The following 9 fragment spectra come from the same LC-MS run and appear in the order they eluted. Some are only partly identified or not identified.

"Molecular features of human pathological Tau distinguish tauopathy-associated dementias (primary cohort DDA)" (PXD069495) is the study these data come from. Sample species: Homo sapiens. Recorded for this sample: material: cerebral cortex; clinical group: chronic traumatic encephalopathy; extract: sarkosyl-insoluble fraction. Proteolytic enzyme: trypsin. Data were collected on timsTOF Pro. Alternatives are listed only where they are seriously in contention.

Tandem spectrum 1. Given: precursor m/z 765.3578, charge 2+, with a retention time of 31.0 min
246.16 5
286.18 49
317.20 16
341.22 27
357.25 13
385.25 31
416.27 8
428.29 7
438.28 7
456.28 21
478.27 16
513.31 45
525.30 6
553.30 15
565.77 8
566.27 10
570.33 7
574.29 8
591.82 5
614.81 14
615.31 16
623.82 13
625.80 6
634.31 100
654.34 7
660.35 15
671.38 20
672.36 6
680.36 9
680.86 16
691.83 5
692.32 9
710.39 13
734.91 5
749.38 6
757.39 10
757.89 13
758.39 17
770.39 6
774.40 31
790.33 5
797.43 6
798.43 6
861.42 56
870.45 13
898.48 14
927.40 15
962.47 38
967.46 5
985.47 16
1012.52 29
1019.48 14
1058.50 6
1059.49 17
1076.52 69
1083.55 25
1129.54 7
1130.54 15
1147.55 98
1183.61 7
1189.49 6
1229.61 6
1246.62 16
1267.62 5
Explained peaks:
341.22,y3 +PPK
478.27,y4 +H
870.45,y7 +TYQ
985.47,y8 +D
1267.62,y11 +PGQ
634.31,y11 2+
691.83,y12 2+ +D
1189.49,b10
967.46,y8-H2O
625.80,y11-NH3 2+
692.32,y12 2+ 13C
Peptide call: FDPGQDTYQHPPK (confident, 99%)
Chemical formula: C69H96N18O22; Calculated mass: 1528.6947 Da; Backbone bonds with an ion: 6 of 12; Protein: Aconitate hydratase, mitochondrial (ACO2, Q99798); Observed mass: 1528.701 Da; Order not fixed by the main ion series: P3-Q5, T7-Q9, P11-K13

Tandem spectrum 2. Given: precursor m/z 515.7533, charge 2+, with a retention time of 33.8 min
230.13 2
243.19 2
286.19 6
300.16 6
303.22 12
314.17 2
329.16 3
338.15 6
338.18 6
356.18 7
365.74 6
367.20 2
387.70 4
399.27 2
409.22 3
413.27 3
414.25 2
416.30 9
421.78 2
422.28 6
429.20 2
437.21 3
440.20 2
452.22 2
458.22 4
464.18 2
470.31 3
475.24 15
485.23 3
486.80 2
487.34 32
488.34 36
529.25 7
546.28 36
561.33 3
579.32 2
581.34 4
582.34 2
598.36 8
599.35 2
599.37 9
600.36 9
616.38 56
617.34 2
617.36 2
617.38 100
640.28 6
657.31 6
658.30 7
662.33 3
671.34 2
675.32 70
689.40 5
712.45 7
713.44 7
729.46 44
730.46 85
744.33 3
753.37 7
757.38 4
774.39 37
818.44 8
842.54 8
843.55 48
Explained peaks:
338.18,y2 +YR
475.24,y3 +H
546.28,y4 +A
675.32,y5 +E
774.39,y6 +V
387.70,y6 2+
356.18,b3 +[Formyl]-DIV
485.23,b4 +E
458.22,y3-NH3
529.25,y4-NH3
657.31,y5-H2O
658.30,y5-NH3
329.16,y5-H2O 2+
300.16,VEA internal
338.15,EAH internal
437.21,VEAH internal
Peptide call: [Formyl]-DIVEAHYR (tentative, 60%)
Observed mass: 1029.492 Da

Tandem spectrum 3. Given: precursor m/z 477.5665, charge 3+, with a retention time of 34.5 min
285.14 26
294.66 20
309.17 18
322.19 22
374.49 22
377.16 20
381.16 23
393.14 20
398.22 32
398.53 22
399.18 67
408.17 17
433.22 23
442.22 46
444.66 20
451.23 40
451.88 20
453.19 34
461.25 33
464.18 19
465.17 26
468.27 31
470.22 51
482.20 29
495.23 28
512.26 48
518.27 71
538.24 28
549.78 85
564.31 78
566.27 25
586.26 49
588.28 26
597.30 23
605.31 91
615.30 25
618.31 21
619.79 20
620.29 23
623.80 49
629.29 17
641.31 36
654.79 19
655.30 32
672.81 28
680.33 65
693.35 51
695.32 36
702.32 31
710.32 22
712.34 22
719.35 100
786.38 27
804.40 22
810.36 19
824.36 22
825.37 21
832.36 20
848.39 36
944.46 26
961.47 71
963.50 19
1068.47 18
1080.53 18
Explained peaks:
461.25,y3 +WQK
518.27,y4 +G
605.31,y5 +S
719.35,y6 +N
848.39,y7 +E
961.47,y8 +L
549.78,y9 2+ +H
680.33,y11 2+ +NF
470.22,b4
712.34,b6 +LE
588.28,y5-NH3
702.32,y6-NH3
944.46,y8-NH3
1080.53,y9-H2O
453.19,b4-NH3
566.27,b5-NH3
695.32,b6-NH3
442.22,a4
398.22,FHL internal
399.18,NFH internal
512.26,NFHL internal
Peptide call: ANFHLENSGWQK (confident, 99%)
Chemical formula: C64H91N19O19; Calculated mass: 1429.6739 Da; Backbone bonds with an ion: 8 of 11; Protein: Plastin-3 (PLS3, P13797); Observed mass: 1429.678 Da; Order not fixed by the main ion series: N2-F3, W10-K12

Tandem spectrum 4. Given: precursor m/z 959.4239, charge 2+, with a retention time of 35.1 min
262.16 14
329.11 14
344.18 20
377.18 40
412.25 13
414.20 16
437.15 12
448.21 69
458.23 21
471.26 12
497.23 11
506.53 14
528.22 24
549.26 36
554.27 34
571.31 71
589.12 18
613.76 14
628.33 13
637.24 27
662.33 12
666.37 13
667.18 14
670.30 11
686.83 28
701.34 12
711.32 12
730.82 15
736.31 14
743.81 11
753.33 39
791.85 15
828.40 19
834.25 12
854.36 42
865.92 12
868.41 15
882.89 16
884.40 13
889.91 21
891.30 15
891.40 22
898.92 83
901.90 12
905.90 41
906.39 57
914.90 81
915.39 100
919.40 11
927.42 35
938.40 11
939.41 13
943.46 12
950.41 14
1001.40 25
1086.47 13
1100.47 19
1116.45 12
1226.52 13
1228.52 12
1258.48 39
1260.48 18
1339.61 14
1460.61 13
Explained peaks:
377.18,y3 +DSR
448.21,y4 +A
549.26,y5 +T
753.33,y7 +GM[Oxidation]
854.36,y8 +T
1116.45,y10 +VM[Dioxidation]
1460.61,y13 +IGC[Propionamide]
730.82,y13 2+
344.18,b3 +ITE
458.23,b4 +N
571.31,b5 +I
628.33,b6 +G
736.31,y7-NH3
1226.52,y11-CH4SO
637.24,y11-NH3 2+
554.27,b5-NH3
927.42,parent-CH4SO 2+
950.41,parent-H2O 2+
414.20,ENIG internal
437.15,C[Propionamide]VM[Dioxidation] internal
Peptide call: ITENIGC[Propionamide]VM[Dioxidation]TGM[Oxidation]TADSR (fairly confident, 90%)
Chemical formula: C74H128N22O31S3; Calculated mass: 1916.8278 Da; Backbone bonds with an ion: 10 of 16; Protein: Proteasome subunit alpha type-6 (PSMA6, P60900); Observed mass: 1916.833 Da; Order not fixed by the main ion series: I1-E3, V8-M9, G11-M12, D15-R17

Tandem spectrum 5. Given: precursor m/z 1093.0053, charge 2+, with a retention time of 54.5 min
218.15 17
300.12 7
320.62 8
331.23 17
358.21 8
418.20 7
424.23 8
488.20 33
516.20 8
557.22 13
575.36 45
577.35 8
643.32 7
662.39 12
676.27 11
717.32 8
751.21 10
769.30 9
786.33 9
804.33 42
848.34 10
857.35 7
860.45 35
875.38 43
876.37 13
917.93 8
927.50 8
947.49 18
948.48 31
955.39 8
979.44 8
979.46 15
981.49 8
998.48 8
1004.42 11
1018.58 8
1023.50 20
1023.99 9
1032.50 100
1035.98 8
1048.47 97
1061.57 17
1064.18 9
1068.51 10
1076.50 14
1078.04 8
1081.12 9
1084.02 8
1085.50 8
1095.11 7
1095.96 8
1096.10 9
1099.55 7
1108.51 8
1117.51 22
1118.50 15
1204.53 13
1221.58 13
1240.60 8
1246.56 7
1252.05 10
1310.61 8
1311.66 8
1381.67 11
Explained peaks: nothing assigned
Peptide call: no peptide assigned
Observed mass: 2183.996 Da

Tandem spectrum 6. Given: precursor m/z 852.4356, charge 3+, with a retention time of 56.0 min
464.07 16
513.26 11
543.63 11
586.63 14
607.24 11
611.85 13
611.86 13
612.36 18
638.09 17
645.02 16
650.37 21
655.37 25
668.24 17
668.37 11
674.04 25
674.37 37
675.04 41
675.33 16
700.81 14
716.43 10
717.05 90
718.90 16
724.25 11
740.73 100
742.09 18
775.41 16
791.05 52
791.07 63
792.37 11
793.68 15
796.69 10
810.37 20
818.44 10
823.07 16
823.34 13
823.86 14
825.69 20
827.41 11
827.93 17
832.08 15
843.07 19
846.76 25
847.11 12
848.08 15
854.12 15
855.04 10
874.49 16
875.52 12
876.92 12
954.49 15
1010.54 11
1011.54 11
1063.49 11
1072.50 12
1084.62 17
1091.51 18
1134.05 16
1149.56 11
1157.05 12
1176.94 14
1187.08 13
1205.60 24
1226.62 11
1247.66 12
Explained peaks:
716.43,y6
874.49,y8 +SA
1084.62,y10 +PL
718.90,y13 2+ +QSH
1010.54,y18 2+
740.73,y20 3+ +AE
791.05,y21 3+ +C[Trioxidation]
607.24,b6
846.76,parent-NH3 3+
Peptide call: ALC[Trioxidation]AEADRLQQSHPLSATQIQVK (doubtful, 35%)
Observed mass: 2554.285 Da

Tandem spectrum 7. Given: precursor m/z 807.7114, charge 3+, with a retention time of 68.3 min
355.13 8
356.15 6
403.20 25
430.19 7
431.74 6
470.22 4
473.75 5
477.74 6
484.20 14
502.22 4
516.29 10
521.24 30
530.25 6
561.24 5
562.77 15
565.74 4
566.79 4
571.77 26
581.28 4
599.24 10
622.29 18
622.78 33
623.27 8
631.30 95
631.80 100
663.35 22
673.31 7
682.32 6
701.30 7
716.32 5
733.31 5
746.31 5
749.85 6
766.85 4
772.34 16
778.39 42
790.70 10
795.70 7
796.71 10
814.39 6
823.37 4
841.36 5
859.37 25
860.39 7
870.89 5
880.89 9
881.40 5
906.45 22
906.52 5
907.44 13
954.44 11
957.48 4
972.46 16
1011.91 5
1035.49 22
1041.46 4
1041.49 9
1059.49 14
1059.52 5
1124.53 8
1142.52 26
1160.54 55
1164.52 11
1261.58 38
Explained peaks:
403.20,y3 +NNR
516.29,y4 +I
663.35,y5 +F
778.39,y6 +D
906.45,y7 +Q
1035.49,y8 +E
1164.52,y9 +E
1261.58,y10 +P
631.30,y10 2+
701.30,b6
772.34,b7 +A
859.37,b8 +S
430.19,b8 2+
972.46,b9 +I
1059.49,b10 +S
530.25,b10 2+
1160.54,b11 +T
622.29,y10-H2O 2+
622.78,y10-NH3 2+
673.31,y11-NH3 2+
716.32,y12-H2O 2+
841.36,b8-H2O
954.44,b9-H2O
477.74,b9-H2O 2+
1041.49,b10-H2O
521.24,b10-H2O 2+
1142.52,b11-H2O
571.77,b11-H2O 2+
870.89,b16-H2O 2+
356.15,PEE internal
484.20,PEEQ internal
631.80,y10 2+ 13C
Peptide call: [Formyl]-MYGAHLASISTPEEQDFINNR (doubtful, 30%)
Observed mass: 2420.112 Da

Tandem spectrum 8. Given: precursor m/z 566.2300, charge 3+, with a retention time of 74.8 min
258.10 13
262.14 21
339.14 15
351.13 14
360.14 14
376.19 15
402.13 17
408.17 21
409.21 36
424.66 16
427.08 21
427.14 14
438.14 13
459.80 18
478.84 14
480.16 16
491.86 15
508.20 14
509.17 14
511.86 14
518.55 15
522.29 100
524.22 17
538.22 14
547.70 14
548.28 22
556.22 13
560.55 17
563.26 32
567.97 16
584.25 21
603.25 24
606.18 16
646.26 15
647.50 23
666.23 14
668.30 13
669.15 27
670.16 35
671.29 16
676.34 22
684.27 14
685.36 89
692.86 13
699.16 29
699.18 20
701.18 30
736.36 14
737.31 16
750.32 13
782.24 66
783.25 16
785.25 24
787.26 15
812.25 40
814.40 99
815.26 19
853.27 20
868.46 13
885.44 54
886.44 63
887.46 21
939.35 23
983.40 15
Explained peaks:
262.14,y2 +DK
409.21,y3 +F
522.29,y4 +L
685.36,y5 +Y
814.40,y6 +E
885.44,y7 +A
699.16,b7
812.25,b8 +L
560.55,parent-NH3 3+
376.19,LFD internal
Peptide call: M[Oxidation]GAPESGLAEYLFDK + an iron(III) ion in place of three protons (+52.911 Da) (site open) (leaning, 70%); MGAP[Oxidation]ESGLAEYLFDK + an iron(III) ion in place of three protons (+52.911 Da) (site open) (doubtful, 20%)
Too few site-determining ions to place the modification firmly.
Protein: Ferritin heavy chain (FTH1, P02794); Observed mass: 1695.668 Da

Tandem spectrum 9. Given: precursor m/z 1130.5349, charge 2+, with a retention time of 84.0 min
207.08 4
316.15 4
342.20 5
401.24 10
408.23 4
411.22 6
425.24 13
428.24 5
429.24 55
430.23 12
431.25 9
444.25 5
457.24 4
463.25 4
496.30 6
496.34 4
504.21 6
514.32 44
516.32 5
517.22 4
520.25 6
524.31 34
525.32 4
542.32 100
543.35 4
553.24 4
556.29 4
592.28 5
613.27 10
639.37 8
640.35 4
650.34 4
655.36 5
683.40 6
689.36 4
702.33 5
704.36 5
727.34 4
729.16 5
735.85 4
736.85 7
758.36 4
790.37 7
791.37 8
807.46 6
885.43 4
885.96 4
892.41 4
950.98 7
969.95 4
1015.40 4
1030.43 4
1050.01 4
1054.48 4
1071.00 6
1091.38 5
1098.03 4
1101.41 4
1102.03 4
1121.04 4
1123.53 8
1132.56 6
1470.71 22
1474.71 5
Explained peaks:
520.25,y4
704.36,y6 +LA
1470.71,y14
735.85,y14 2+
429.24,b4
542.32,b5 +I
639.37,b6 +P
790.37,b7 +C[Trioxidation]
727.34,y14-NH3 2+
411.22,b4-H2O
524.31,b5-H2O
401.24,a4
514.32,a5
316.15,SVE internal
342.20,VEI internal
613.27,PC[Trioxidation]PPAV internal
Peptide call: LSVEIPC[Trioxidation]PPAVSEADLATDER (doubtful, 25%)
Observed mass: 2259.055 Da